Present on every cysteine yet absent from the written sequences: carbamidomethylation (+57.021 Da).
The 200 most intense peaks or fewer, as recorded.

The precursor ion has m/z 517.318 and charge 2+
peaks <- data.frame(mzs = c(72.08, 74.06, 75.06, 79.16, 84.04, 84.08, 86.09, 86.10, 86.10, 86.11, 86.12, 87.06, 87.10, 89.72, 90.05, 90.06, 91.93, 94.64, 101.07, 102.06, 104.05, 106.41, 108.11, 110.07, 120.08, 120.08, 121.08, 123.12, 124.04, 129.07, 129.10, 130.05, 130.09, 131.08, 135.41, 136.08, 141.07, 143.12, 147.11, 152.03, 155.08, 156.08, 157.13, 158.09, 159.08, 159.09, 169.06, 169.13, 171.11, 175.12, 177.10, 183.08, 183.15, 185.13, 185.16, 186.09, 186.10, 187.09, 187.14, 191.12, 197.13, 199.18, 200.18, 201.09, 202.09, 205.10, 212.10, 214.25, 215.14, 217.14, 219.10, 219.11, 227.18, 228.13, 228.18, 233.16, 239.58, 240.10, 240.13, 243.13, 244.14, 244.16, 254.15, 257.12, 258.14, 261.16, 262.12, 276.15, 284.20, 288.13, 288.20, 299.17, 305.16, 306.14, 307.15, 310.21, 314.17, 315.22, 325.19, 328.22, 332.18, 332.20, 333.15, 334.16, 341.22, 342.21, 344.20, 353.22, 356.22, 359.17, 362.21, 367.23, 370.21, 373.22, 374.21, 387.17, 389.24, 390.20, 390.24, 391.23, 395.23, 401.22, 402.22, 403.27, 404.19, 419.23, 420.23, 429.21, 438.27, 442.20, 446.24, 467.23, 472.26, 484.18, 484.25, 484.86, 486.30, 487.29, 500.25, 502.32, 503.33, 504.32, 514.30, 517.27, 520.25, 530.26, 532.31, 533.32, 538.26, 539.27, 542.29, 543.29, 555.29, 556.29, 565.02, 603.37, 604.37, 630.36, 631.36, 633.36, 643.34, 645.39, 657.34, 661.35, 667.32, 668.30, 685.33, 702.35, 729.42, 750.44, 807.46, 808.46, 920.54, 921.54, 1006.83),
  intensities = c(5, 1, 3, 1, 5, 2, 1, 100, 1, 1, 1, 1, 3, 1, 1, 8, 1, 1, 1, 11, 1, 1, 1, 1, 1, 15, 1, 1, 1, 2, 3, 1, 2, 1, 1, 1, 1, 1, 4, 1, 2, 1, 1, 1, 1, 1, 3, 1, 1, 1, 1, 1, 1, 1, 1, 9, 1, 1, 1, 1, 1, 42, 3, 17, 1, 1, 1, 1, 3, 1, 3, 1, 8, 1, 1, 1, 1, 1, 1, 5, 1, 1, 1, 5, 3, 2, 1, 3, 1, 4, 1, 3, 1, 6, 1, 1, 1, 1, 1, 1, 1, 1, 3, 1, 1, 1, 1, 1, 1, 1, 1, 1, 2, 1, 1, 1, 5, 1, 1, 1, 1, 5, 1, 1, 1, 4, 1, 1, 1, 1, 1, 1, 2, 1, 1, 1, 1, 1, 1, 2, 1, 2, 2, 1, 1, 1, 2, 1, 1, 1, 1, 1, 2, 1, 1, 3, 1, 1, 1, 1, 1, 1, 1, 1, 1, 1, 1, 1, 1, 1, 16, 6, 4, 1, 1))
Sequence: LLGFTILEK, probability 0.99
Modified residues: none
Monoisotopic mass: 1032.6219 Da
Bonds covered: 8 of 8
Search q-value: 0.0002
Protein match: CRISPR type III-A/MTUBE-associated RAMP protein Csm5 (SAMN05660923_02726, A0A1H3DPL7)
Precursor neutral mass: 1032.621 Da
Residues whose order the peaks leave open: none
Explained peaks:
- y1 +K, 147.11
- y2 +E, 276.15
- y3 +L, 389.24
- y4 +I, 502.32
- y5 +T, 603.37
- y6 +F, 750.44
- y7 +G, 807.46
- y8 +L, 920.54
- b2 +LL, 227.18
- b3 +G, 284.20
- b5 +FT, 532.31
- b6 +I, 645.39
- y1-H2O, 129.10
- y1-NH3, 130.09
- y2-H2O, 258.14
- y7-H2O^2, 395.23
- b5-H2O, 514.30
- a2, 199.18
- a5, 504.32
- internal LG-CO, 143.12
- internal LG, 171.11
- internal GF-CO, 177.10
- internal TI-CO, 187.14
- internal TI-H2O, 197.13
- internal GF, 205.10
- internal TI, 215.14
- internal LE, 243.13
- internal GFT-H2O, 288.13
- internal GFT, 306.14
- internal TIL-H2O, 310.21
- internal TIL, 328.22
- internal FTI-H2O, 344.20
- internal ILE, 356.22
- internal FTI, 362.21
- internal LGFT, 419.23
- imm T, 74.06
- imm E-H2O, 84.04
- imm K-NH3, 84.08
- imm L/I, 86.10
- imm E, 102.06
- imm F, 120.08
- imm F M+1, 121.08
- a2 M+1, 200.18
- b2 M+1, 228.18
- internal LE M+1, 244.14
- internal GFT M+1, 307.15
- y3 M+1, 390.24
- internal LGFT M+1, 420.23
- y4 M+1, 503.33
- b5 M+1, 533.32
- y5 M+1, 604.37
- y7 M+1, 808.46
- y8 M+1, 921.54
Looks chimeric with: GQALNAFLEA [z=2] - y1 90.06, b2 186.09, y2 219.10, b3 257.12, y3 332.18, b4 370.21, b5 484.25, b6 555.29, b7 702.35

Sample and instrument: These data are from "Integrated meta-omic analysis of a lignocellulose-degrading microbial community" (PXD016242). Recorded for this sample: organism: SEM1b microbial consortium (Ruminiclostridium thermocellum, Coprothermobacter proteolyticus, Methanothermobacter thermautotrophicus and others); material: cells from culture; medium: spruce cellulose medium; time: 18 h. The proteins were cleaved with trypsin. Fragmentation by HCD; spectra measured on Q Exactive.